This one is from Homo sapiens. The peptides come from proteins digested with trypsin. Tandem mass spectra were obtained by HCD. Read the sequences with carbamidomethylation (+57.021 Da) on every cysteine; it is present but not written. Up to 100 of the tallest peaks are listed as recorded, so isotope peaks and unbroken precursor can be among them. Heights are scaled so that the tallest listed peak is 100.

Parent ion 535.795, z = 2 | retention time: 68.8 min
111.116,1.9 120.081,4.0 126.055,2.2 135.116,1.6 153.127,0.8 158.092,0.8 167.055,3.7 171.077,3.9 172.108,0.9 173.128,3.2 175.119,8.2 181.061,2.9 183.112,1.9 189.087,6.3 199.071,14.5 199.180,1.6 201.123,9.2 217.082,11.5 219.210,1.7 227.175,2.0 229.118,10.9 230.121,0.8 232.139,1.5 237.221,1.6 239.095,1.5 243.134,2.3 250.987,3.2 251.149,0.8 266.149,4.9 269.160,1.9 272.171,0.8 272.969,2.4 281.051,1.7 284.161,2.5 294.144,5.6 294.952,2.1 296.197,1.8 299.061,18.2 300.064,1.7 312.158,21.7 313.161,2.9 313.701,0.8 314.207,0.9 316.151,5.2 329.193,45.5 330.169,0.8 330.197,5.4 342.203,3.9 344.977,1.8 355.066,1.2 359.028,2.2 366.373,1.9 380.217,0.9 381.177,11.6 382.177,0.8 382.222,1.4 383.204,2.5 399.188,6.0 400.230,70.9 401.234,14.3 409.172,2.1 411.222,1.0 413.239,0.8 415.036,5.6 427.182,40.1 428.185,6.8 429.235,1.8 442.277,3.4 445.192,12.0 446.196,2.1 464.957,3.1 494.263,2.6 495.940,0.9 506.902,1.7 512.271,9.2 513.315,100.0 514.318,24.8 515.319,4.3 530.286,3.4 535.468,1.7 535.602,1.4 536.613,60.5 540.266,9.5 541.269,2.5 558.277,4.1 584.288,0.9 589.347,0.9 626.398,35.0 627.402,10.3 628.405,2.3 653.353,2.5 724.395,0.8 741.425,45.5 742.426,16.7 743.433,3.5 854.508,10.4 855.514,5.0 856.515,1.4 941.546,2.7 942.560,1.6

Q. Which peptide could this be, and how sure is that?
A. ESLDILAPGR, probability 99%

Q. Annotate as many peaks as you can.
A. 158.09 (y1-NH3), 173.13 (internal SL-CO), 175.12 (y1), 183.11 (internal SL-H2O), 189.09 (a2), 199.07 (b2-H2O), 199.18 (internal IL-CO), 201.12 (internal SL), 217.08 (b2), 227.18 (internal IL), 229.12 (internal LD), 230.12 (internal LD iso1), 232.14 (y2), 312.16 (b3-H2O), 313.16 (b3-H2O iso1), 313.70 (y6++), 316.15 (internal SLD), 329.19 (y3), 330.17 (b3), 330.20 (y3 iso1), 342.20 (internal LDI), 382.22 (y4-H2O), 383.20 (y4-NH3), 400.23 (y4), 401.23 (y4 iso1), 413.24 (internal DILA), 427.18 (b4-H2O), 428.19 (b4-H2O iso1), 429.24 (internal SLDI), 445.19 (b4), 446.20 (b4 iso1), 513.32 (y5), 514.32 (y5 iso1), 515.32 (y5 iso2), 530.29 (a5), 540.27 (b5-H2O), 541.27 (b5-H2O iso1), 558.28 (b5), 626.40 (y6), 627.40 (y6 iso1), 628.41 (y6 iso2), 653.35 (b6-H2O), 741.43 (y7), 742.43 (y7 iso1), 743.43 (y7 iso2), 854.51 (y8), 855.51 (y8 iso1), 856.52 (y8 iso2), 941.55 (y9)

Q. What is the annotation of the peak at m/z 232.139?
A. m/z 232.139 is identified as y2, representing the last 2 residues (GR), charge 1+.